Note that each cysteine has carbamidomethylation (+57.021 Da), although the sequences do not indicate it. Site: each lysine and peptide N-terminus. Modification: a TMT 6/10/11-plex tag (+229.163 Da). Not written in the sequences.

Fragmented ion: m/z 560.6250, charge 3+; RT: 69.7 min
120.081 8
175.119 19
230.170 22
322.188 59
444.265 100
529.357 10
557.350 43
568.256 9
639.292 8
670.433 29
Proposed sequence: VDILENQAMDFR, probability 0.99
Modified residues: only the fixed ones | Elemental formula: C70[13C]4H119N18[15N]O23S | Calculated monoisotopic mass: 1678.8551 Da | Mass error: -1.2 ppm | Explained intensity: 100% | Backbone bonds with an ion: 7 of 11 | Neutral mass: 1678.853 Da | Stretches of unproven order: V1-D2, E5-Q7, M9-D10
Fragment matches: 120.081 = imm(F) | 175.119 = y1+ | 230.170 = intact tag | 322.188 = y2+ | 444.265 = b2+ | 529.357 = a3+ | 557.350 = b3+ | 568.256 = y4+ | 639.292 = y5+ | 670.433 = b4+

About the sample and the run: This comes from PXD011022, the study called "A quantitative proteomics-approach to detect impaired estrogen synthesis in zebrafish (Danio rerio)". The sample was sourced from Danio rerio. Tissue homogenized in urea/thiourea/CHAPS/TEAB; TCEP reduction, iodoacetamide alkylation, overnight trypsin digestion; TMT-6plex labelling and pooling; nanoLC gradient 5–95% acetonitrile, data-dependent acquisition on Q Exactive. The sample: material: testis; time: 21 days exposure. Proteins were digested with trypsin. The instrument was Q Exactive.